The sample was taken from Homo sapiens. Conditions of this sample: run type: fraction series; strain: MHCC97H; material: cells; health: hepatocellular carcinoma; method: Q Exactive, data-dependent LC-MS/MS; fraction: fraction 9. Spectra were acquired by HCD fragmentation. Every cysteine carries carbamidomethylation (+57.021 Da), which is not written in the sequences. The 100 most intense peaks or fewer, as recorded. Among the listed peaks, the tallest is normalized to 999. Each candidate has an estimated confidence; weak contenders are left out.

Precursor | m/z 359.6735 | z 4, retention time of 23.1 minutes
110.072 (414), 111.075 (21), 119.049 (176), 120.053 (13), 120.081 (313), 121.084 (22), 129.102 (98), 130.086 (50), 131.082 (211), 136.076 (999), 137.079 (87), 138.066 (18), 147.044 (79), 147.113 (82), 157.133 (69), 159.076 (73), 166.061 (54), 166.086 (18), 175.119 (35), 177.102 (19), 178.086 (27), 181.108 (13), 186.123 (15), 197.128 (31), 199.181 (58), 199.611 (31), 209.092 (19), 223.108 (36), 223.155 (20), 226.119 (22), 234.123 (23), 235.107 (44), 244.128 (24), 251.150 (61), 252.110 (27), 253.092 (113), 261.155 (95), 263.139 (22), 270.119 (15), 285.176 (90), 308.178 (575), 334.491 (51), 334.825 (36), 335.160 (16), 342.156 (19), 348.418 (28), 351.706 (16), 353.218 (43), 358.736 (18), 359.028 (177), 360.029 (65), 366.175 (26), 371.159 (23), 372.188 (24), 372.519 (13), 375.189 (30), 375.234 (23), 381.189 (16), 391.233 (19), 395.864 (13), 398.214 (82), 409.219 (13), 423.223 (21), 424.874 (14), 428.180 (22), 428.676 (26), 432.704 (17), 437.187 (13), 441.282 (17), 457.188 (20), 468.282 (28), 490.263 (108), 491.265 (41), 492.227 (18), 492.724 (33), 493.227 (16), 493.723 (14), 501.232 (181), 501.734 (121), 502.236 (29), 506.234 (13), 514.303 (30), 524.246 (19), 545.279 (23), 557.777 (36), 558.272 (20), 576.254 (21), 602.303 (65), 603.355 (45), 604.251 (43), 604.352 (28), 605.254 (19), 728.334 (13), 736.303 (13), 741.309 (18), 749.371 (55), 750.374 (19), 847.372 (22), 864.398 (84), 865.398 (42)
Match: YSAIHDFGFHNK - 99%
Formula: C67H90N18O18
Monoisotopic mass: 1434.6680 Da
Bond coverage: 11 of 11
Observed mass: 1434.665 Da
Order taken from the database: none
Labelled peaks: y1 = 147.113; y2 = 261.155; y2^2 = 131.082; y3 = 398.214; y3^2 = 199.611; y4 = 545.279; y5 = 602.303; y6 = 749.371; y6^2 = 375.189; y7 = 864.398; y7^2 = 432.704; y8^2 = 501.232; y8^3 = 334.491; y9^2 = 557.777; y9^3 = 372.188; y10^3 = 395.864; y11^3 = 424.874; y1-H2O = 129.102; y1-NH3 = 130.086; y2-NH3 = 244.128; y3-NH3 = 381.189; y7-NH3 = 847.372; y8-H2O^2 = 492.227; y8-NH3^2 = 492.724; a2 = 223.108; int. SA = 159.076; int. IH-CO = 223.155; int. IH = 251.150; int. HN = 252.110; int. HD = 253.092; int. GFH = 342.156; int. IHD = 366.175; int. SAIH = 409.219; immonium H = 110.072; immonium F = 120.081; immonium Y = 136.076; immonium H iso1 = 111.075; immonium F iso1 = 121.084; immonium Y iso1 = 137.079; y8^3 iso1 = 334.825; y8^3 iso2 = 335.160; y9^3 iso1 = 372.519; y8-NH3^2 iso1 = 493.227; y8^2 iso1 = 501.734; y8^2 iso2 = 502.236; y6 iso1 = 750.374; y7 iso1 = 865.398